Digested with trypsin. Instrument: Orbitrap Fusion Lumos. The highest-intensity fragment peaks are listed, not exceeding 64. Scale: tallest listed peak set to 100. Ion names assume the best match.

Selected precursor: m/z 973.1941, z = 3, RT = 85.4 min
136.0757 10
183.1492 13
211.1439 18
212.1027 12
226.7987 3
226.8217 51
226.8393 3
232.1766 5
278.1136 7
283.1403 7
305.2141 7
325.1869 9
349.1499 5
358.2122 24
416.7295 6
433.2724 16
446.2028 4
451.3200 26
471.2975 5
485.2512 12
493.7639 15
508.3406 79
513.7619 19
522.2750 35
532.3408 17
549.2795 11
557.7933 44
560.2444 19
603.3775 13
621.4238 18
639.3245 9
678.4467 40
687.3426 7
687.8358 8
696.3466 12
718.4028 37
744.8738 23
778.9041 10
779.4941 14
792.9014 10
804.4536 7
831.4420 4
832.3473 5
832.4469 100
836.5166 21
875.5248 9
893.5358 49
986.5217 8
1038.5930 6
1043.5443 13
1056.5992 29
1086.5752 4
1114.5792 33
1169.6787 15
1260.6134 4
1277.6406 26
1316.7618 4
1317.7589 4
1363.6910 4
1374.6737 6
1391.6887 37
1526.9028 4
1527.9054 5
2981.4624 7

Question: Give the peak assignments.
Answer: [(451.3200, "y1 +K(+304.21)"), (508.3406, "y2 +G"), (621.4238, "y3 +L"), (678.4467, "y4 +G"), (779.4941, "y5 +T"), (836.5166, "y6 +G"), (893.5358, "y7 +G"), (1056.5992, "y8 +Y"), (1169.6787, "y9 +L"), (1316.7618, "y10 +F"), (433.2724, "b1 +(+304.21)-Q"), (532.3408, "b2 +V"), (603.3775, "b3 +A"), (718.4028, "b4 +D"), (832.4469, "b5 +N"), (986.5217, "b7 +PG"), (1043.5443, "b8 +G"), (1114.5792, "b9 +A"), (1277.6406, "b10 +Y"), (1391.6887, "b11 +N"), (875.5248, "y7-H2O"), (1038.5930, "y8-H2O"), (1260.6134, "b10-NH3"), (804.4536, "a5"), (1363.6910, "a11"), (183.1492, "PL-CO internal"), (211.1439, "PL internal"), (212.1027, "NP internal"), (278.1136, "YN internal"), (283.1403, "PGGA internal"), (325.1869, "NPL internal"), (349.1499, "AYN internal"), (358.2122, "PLF internal"), (446.2028, "AYNP internal"), (471.2975, "PLFL internal"), (560.2444, "PGGAYN internal"), (136.0757, "Imm-Y"), (305.2141, "whole tag"), (1317.7589, "y10 isotope")]

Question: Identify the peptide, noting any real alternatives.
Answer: (+304.21)-QVADNPGGAYNPLFLYGGTGLGK(+304.21)
Assignment confidence: confident, 99%
Other possibilities: -

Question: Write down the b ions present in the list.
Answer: b1, b2, b3, b4, b5, b7, b8, b9, b10 and b11.

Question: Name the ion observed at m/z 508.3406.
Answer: The peak at m/z 508.3406 is y2: the last 2 residues (GK), charge 1+.

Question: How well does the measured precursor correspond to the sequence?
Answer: -0.9 ppm, based on a calculated m/z of 973.1950.

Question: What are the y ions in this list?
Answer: y1, y2, y3, y4, y5, y6, y7, y8, y9 and y10.